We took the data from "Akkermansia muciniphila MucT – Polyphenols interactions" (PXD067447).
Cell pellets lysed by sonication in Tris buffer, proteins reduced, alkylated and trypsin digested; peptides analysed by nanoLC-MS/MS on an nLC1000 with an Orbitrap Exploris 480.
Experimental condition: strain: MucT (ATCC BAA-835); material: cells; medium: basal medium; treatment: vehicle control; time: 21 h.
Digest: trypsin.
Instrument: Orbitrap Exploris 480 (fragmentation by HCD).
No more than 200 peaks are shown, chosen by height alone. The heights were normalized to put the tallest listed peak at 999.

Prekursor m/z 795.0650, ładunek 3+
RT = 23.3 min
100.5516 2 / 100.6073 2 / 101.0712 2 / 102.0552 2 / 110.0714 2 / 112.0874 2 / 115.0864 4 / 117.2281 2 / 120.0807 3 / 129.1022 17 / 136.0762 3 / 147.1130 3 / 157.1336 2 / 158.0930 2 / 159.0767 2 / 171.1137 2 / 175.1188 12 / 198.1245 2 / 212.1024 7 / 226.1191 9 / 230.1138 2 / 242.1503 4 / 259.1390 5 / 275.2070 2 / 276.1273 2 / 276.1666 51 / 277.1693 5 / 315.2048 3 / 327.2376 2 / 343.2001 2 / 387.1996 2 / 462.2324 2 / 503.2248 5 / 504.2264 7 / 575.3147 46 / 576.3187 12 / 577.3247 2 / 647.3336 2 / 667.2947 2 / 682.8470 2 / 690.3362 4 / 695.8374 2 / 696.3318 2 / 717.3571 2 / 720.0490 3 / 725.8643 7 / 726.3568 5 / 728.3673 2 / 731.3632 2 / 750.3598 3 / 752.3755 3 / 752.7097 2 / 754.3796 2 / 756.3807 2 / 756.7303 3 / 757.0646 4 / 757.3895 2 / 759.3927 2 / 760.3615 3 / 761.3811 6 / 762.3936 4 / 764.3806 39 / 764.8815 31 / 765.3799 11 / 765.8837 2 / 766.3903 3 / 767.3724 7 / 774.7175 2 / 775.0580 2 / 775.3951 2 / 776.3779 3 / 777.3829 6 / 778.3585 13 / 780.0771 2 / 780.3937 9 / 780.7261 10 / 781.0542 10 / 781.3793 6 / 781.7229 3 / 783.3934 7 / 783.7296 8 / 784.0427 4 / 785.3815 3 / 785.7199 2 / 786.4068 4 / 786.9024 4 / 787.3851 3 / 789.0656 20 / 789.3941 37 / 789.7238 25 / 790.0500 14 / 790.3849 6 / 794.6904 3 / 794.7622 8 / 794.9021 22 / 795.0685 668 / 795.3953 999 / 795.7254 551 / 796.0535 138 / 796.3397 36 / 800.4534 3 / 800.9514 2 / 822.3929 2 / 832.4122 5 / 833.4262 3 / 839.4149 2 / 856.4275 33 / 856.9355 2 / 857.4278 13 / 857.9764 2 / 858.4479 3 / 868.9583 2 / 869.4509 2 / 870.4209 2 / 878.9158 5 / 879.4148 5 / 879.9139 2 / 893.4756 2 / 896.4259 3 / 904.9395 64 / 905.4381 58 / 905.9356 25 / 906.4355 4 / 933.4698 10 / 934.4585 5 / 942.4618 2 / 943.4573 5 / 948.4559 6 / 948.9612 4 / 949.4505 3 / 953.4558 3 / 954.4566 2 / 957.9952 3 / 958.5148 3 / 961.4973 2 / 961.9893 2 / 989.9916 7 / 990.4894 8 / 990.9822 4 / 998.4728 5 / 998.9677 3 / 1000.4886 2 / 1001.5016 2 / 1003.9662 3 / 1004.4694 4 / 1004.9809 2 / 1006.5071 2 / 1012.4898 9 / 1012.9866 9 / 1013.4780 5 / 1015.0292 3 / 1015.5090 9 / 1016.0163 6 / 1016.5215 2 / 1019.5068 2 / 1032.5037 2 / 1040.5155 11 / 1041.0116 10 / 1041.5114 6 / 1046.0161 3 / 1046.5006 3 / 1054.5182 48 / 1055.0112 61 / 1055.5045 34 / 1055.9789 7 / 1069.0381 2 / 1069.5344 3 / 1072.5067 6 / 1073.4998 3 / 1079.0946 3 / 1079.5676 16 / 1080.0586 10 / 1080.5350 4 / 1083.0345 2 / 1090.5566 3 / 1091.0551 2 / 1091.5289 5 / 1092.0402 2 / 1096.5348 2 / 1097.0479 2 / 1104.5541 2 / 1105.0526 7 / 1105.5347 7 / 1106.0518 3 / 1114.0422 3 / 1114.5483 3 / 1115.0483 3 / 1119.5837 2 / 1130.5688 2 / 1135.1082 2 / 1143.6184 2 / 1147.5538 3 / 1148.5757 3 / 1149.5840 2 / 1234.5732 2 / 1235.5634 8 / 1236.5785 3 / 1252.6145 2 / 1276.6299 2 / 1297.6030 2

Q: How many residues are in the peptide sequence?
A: Peptide length = 22 residues.

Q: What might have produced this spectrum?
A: ASAIQRNDYAGFRTAADLGETR
Chance of being right: 99%

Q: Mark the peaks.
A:
mz,ion
175.1188,y1
276.1666,y2
462.2324,y4
575.3147,y5
690.3362,y6
761.3811,y7
832.4122,y8
933.4698,y9
647.3336,y12^2+
682.8470,y13^2+
764.3806,y14^2+
878.9158,y16^2+
159.0767,b2
230.1138,b3
343.2001,b4
856.4275,b8
1019.5068,b9
1147.5538,b11
725.8643,b13^2+
776.3779,b14^2+
904.9395,b17^2+
989.9916,b19^2+
1054.5182,b20^2+
1105.0526,b21^2+
158.0930,y1-NH3
259.1390,y2-NH3
387.1996,y3-H2O
948.4559,y17-NH3^2+
1012.4898,y18-NH3^2+
1069.0381,y19-NH3^2+
1104.5541,y20-NH3^2+
212.1024,b3-H2O
839.4149,b8-NH3
1072.5067,b10-H2O
717.3571,b13-NH3^2+
767.3724,b14-H2O^2+
896.4259,b17-NH3^2+
1046.0161,b20-NH3^2+
1096.5348,b21-NH3^2+
315.2048,a4
789.0656,parent-H2O^3+
789.3941,parent-NH3^3+
795.0685,parent^3+
171.1137,int(LG)
242.1503,int(IQ)
101.0712,imm. Q
102.0552,imm. E
112.0874,imm. R-NH3
120.0807,imm. F
136.0762,imm. Y
277.1693,y2 13C
576.3187,y5 13C
577.3247,y5 13C2
764.8815,y14^2+ 13C
765.3799,y14^2+ 13C2
765.8837,y14^2+ 13C3
789.7238,parent-NH3^3+ 13C
857.4278,b8 13C
879.4148,y16^2+ 13C
879.9139,y16^2+ 13C2
905.4381,b17^2+ 13C
905.9356,b17^2+ 13C2
906.4355,b17^2+ 13C3
948.9612,y17-NH3^2+ 13C
990.4894,b19^2+ 13C
990.9822,b19^2+ 13C2
1012.9866,y18-NH3^2+ 13C
1055.0112,b20^2+ 13C
1055.5045,b20^2+ 13C2
1069.5344,y19-NH3^2+ 13C

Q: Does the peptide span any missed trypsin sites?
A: The chain stayed uncut after R6 and R13, which makes 2.

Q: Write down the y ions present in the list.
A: y1, y2, y4, y5, y6, y7, y8, y9, y12, y13, y14 and y16.

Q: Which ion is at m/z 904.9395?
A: The annotation at m/z 904.9395 is b17^2+, which stands for the first 17 residues (ASAIQRNDYAGFRTAAD), charge 2+.

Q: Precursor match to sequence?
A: Calculated m/z 795.0632 implies an error of +2.3 ppm.